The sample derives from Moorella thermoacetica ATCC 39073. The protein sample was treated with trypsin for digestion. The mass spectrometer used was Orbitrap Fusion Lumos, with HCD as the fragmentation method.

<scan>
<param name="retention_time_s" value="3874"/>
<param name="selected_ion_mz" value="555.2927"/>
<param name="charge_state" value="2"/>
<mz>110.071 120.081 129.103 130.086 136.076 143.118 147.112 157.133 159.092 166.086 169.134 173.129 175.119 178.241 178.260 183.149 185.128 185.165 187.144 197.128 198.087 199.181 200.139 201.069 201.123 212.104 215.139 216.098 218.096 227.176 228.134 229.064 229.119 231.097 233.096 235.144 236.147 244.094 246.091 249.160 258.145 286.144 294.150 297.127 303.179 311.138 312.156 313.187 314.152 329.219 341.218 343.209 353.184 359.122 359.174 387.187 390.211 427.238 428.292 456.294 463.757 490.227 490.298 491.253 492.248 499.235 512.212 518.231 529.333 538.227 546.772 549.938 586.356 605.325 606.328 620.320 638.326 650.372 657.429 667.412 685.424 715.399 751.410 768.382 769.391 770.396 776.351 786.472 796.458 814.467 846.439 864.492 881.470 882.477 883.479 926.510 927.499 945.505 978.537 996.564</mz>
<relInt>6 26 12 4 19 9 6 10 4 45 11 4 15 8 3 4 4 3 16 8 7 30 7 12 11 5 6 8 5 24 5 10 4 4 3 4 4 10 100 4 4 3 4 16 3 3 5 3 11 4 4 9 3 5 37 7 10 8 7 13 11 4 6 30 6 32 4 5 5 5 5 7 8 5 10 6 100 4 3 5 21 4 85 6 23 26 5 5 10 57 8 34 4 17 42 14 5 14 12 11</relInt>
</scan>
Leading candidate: MNILFTSAGR, very high
Modified residues: none; Formula: C48H80N14O14S; Monoisotopic mass: 1108.5699 Da; Share of listed intensity explained: 38%; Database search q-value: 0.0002; Measured neutral mass: 1108.571 Da; Order not shown by the fragments: A8-G9
Fragment assignments: 638.33: y6 | 246.09: b2 | 751.41: y7 | 359.17: b3 | 864.49: y8 | 491.25: y5 | 120.08: immonium F | 175.12: y1 | 978.54: y9 | 390.21: y4 | 229.06: b2-NH3 | 216.10: int(SAG) | 198.09: int(SAG-H2O) | 620.32: y6-H2O | 218.10: a2 | 341.22: int(NIL) | 303.18: y3